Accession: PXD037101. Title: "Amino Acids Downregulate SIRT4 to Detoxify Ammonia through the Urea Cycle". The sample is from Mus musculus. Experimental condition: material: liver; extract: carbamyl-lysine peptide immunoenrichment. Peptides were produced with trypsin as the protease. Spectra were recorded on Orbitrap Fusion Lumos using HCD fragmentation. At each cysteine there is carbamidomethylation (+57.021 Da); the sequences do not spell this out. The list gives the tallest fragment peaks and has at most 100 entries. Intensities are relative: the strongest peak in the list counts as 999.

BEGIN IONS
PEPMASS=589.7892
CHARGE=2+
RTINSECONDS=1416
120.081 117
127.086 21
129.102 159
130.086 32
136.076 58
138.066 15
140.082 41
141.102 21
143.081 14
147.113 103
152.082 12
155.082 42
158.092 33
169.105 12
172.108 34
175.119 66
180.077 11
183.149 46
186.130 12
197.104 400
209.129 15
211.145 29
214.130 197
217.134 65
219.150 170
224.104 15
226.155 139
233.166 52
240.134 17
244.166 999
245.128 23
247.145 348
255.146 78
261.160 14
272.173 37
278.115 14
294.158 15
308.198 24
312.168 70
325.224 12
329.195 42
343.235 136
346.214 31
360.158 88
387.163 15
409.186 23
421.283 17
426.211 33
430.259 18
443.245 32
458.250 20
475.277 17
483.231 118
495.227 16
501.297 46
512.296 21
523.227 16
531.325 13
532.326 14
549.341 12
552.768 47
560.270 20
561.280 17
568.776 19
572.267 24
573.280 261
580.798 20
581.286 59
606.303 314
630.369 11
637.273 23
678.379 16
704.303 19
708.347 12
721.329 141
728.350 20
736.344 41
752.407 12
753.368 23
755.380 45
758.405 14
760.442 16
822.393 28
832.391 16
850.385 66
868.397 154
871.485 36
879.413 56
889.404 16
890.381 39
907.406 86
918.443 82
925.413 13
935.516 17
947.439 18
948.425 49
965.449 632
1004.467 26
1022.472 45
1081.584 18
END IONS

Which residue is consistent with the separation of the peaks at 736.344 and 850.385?
The gap equals 114.041 and corresponds to asparagine (N), which has a residue mass of 114.043.

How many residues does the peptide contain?
The peptide is 10 residues long.

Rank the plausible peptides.
- GRPFDYNGPR (almost certain)

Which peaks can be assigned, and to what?
F immonium 120.081, int. GP-CO 127.086, Y immonium 136.076, int. GP 155.082, y1-NH3 158.092, y1 175.119, b2-NH3 197.104, b2 214.130, int. PF-CO 217.134, int. PF 245.128, y2-NH3 255.146, y2 272.173, int. YN 278.115, b3-NH3 294.158, y3-NH3 312.168, y3 329.195, b6-NH3++ 360.158, y4-NH3 426.211, a4 430.259, y4 443.245, b4 458.250, y8++ 483.231, y9-NH3++ 552.768, y9++ 561.280, b5 573.280, precursor-NH3++ 581.286, y5 606.303, y6-NH3 704.303, a6 708.347, y6 721.329, b6 736.344, a7 822.393, b7 850.385, y7 868.397, a8 879.413, b8-H2O 889.404, b8-NH3 890.381, b8 907.406, y8-H2O 947.439, y8-NH3 948.425, y8 965.449, b9 1004.467